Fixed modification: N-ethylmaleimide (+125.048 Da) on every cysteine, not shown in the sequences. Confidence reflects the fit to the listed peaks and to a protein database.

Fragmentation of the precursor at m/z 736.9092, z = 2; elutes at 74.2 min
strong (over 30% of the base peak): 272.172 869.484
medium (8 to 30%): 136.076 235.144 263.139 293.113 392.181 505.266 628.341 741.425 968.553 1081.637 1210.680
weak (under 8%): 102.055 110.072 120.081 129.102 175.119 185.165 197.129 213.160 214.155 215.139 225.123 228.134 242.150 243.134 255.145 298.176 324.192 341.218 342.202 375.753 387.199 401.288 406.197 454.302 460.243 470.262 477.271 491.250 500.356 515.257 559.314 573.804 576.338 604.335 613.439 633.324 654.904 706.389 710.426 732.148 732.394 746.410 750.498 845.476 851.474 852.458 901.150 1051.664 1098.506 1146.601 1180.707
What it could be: {"VYELVQLIQDPR": "tentative, 50%", "VYELVQIIQDPR": "tentative, 50%"}
These differ only by I and L, which have the same mass.
Measured neutral mass: 1471.804 Da
Ions assigned for the first candidate: 175.119 = y1, 272.172 = y2, 387.199 = y3, 515.257 = y4, 628.341 = y5, 741.425 = y6, 869.484 = y7, 968.553 = y8, 1081.637 = y9, 1210.680 = y10, 263.139 = b2, 392.181 = b3, 505.266 = b4, 604.335 = b5, 732.394 = b6, 845.476 = b7, 255.145 = y2-NH3, 851.474 = y7-H2O, 852.458 = y7-NH3, 235.144 = a2, 477.271 = a4, 576.338 = a5, 185.165 = internal LV-CO, 213.160 = internal LV, 214.155 = internal QL-CO, 215.139 = internal EL-CO, 225.123 = internal EL-H2O, 228.134 = internal VQ, 242.150 = internal QL, 243.134 = internal EL, 293.113 = internal YE, 324.192 = internal ELV-H2O, 341.218 = internal LVQ, 342.202 = internal ELV, 406.197 = internal YEL, 454.302 = internal LVQL, 470.262 = internal ELVQ, 102.055 = Imm-E, 136.076 = Imm-Y

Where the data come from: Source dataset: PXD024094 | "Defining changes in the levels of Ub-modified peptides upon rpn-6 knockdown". Origin (species): Caenorhabditis elegans. Study of how proteasome loss changes ubiquitinated peptides in young adult Caenorhabditis elegans. Day-5 adult worms were fed control vector RNAi or rpn-6 RNAi, and diGly-modified peptides were enriched and quantified label-free. Conditions of this sample: material: whole worms; genotype: wild type; time: day 5 of adulthood; extract: diGly (K-ε-GG) peptide enrichment; treatment: vector RNAi (control). enzyme=trypsin. Mass spectrometer: Q Exactive HF. Fragmentation method: HCD.